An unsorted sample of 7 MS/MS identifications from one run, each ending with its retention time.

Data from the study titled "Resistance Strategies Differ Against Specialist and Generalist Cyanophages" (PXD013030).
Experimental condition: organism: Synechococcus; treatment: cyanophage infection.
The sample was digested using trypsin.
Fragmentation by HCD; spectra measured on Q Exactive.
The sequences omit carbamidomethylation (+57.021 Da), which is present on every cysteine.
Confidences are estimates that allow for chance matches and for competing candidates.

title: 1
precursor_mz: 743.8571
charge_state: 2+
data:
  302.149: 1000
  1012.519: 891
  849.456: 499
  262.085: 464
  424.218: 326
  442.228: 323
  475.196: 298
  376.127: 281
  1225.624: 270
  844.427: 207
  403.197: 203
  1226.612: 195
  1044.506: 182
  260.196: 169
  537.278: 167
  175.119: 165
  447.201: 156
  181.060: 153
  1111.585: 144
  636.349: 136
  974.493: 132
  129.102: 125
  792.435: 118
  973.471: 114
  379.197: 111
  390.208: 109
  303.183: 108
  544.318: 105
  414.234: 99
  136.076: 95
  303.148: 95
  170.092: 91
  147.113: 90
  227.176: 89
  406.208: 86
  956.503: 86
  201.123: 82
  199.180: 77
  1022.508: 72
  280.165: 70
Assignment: NM(ox)NVYGGVVFSQR
Match confidence: 99%
Annotation:
Imm-Y	136.076
y1	175.119
b2	262.085
b3	376.127
y3	390.208
a4	447.201
b4	475.196
y4	537.278
y5	636.349
y7	792.435
y8	849.456
y9	1012.519
y10	1111.585
y11	1225.624
Probably co-isolated: VTINKDTTTIVAEGNEAAVGAR (3+), giving b2 201.123, y6 544.318, y9 844.427, y10 973.471, y11 1044.506
Recorded at 122.0 min

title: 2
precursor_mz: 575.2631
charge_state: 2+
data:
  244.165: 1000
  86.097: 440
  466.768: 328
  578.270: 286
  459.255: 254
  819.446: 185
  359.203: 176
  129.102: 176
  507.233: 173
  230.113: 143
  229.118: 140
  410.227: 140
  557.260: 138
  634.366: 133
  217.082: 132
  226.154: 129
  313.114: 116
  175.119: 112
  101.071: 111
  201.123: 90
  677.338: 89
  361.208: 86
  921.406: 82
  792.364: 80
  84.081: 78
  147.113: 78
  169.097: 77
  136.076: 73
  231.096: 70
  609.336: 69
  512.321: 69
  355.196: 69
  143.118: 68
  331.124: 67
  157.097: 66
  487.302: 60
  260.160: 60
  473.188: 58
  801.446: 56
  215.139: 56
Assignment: LDEDVAGGMSR
Match confidence: 99%
Annotation:
Imm-L/I	86.097
y1	175.119
a2	201.123
b2	229.118
b4	473.188
y5	507.233
y6	578.270
y7	677.338
y8	792.364
y9	921.406
Recorded at 75.4 min

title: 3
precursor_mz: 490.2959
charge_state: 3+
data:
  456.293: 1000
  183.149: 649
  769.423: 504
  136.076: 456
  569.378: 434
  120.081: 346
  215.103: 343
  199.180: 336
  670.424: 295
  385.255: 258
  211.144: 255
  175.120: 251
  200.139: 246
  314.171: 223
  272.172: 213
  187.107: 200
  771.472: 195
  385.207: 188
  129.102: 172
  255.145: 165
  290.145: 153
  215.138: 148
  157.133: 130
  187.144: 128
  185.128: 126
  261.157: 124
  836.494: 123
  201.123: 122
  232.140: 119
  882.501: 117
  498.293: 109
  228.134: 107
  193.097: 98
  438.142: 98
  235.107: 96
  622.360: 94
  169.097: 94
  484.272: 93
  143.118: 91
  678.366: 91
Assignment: VDVVALTTTLALPR
Match confidence: 99%
Annotation:
int. AL-CO	157.133
y1	175.120
int. LP-CO	183.149
int. AL	185.128
a2	187.107
int. LT-CO	187.144
int. LP	211.144
b2	215.103
int. LT	215.138
y2-NH3	255.145
y2	272.172
b3	314.171
int. DVVA	385.207
y3	385.255
y4	456.293
b5	484.272
y5	569.378
y6	670.424
y7	771.472
b9-H2O	882.501
Recorded at 201.3 min

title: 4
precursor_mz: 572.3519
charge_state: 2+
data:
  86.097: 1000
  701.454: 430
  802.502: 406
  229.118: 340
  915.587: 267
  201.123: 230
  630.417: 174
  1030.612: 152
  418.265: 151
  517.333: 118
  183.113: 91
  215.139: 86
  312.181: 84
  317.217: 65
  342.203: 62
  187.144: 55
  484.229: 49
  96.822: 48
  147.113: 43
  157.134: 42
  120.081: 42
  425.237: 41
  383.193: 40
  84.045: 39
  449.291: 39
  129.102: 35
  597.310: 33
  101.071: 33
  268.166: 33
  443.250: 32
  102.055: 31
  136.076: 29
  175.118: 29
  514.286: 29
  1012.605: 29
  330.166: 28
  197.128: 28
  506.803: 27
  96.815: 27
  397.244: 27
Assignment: LDLTALVTGLK
Match confidence: 99%
Annotation:
Imm-L/I	86.097
y1-H2O	129.102
y1	147.113
int. LT-CO	187.144
int. LT-H2O	197.128
a2	201.123
int. LT	215.139
b2	229.118
y3	317.217
int. DLT	330.166
b3	342.203
y4	418.265
b4-H2O	425.237
b4	443.250
y9-H2O^2+	449.291
y10-H2O^2+	506.803
b5	514.286
y5	517.333
y6	630.417
y7	701.454
y8	802.502
y9	915.587
y10-H2O	1012.605
y10	1030.612
Recorded at 211.0 min

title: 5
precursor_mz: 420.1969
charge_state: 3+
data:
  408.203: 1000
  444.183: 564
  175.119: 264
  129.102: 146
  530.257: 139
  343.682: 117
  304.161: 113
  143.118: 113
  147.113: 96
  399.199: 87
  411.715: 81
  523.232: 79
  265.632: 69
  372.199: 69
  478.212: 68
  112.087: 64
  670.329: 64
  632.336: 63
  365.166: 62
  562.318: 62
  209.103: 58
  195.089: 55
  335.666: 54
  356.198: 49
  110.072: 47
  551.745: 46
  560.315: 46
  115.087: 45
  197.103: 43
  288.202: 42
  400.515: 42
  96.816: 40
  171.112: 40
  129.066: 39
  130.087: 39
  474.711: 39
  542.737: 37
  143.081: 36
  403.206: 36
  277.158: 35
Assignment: GRDDERPEER
Match confidence: 99%
Annotation:
Imm-R-NH3	112.087
y1	175.119
b2-NH3	197.103
y4^2+	265.632
y2	304.161
y5^2+	343.682
b6^2+	365.166
y6-H2O^2+	399.199
y6^2+	408.203
b4	444.183
b8^2+	478.212
y8^2+	523.232
y4	530.257
b9^2+	542.737
Recorded at 41.2 min

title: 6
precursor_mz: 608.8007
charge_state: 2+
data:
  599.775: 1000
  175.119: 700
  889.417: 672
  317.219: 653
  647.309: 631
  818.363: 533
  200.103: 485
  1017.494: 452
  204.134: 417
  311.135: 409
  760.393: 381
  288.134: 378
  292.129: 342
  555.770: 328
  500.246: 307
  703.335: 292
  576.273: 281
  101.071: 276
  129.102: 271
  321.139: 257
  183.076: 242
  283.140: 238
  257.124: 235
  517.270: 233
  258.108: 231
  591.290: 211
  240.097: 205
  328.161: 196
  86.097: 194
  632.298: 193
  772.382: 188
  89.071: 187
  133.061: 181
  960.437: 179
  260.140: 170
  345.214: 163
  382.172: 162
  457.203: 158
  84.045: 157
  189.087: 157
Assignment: AQQEIATNEGR
Match confidence: 99%
Annotation:
Imm-E-H2O	84.045
Imm-L/I	86.097
Imm-Q	101.071
y1	175.119
b2-NH3	183.076
b2	200.103
b3-NH3	311.135
b3	328.161
b4	457.203
y9-H2O^2+	500.246
y5	576.273
y6	647.309
y7	760.393
y9	1017.494
Probably co-isolated: QGAAADADAEAAR (2+), giving b3 257.124, y5 517.270, y6 632.298, y7 703.335, y8 818.363, y10 960.437
Recorded at 47.9 min

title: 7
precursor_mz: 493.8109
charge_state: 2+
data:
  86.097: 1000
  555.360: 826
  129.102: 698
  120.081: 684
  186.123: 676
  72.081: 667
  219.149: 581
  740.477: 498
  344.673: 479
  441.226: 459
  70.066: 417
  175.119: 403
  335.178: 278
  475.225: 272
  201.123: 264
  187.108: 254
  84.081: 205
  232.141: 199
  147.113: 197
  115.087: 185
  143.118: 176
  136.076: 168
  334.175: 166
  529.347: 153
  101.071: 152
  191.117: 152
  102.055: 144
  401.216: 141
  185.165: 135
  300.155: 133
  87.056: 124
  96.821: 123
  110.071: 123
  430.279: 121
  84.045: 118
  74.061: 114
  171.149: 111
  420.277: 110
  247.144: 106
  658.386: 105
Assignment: FVGKPLVAR
Match confidence: 98%
Annotation:
Imm-P	70.066
Imm-V	72.081
Imm-K-NH3	84.081
Imm-L/I	86.097
Imm-F	120.081
y1	175.119
int. GK	186.123
a2	219.149
b2	247.144
y8^2+	420.277
y5	555.360
y7	740.477
Recorded at 64.7 min